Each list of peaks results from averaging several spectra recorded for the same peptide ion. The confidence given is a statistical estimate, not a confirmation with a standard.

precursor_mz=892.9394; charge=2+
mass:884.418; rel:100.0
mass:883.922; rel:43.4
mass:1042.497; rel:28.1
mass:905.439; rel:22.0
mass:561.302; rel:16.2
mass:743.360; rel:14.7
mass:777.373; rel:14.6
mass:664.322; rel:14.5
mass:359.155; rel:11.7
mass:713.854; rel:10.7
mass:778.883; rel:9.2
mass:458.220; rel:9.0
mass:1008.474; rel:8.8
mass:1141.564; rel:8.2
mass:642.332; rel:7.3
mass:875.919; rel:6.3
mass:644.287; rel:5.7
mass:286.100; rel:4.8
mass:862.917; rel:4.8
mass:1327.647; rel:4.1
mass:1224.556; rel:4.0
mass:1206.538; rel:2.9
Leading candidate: QTEVWVHQTDSWIR [99%]
Theoretical neutral mass: 1783.8642 Da | Backbone bonds with an ion: 7 of 13 | Order not fixed by the main ion series: Q1-E3, T9-D10, S11-R14
Fragment assignments: 359.155 -> b3, 458.220 -> b4, 561.302 -> y4, 644.287 -> b5, 664.322 -> y10^2, 713.854 -> y11^2, 743.360 -> b6, 777.373 -> y6, 883.922 -> precursor-H2O^2, 884.418 -> precursor-NH3^2, 905.439 -> y7, 1008.474 -> b8, 1042.497 -> y8, 1141.564 -> y9, 1206.538 -> b10-H2O, 1224.556 -> b10, 1327.647 -> y10

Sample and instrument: The sample derives from Zea mays. Fragmented by CID.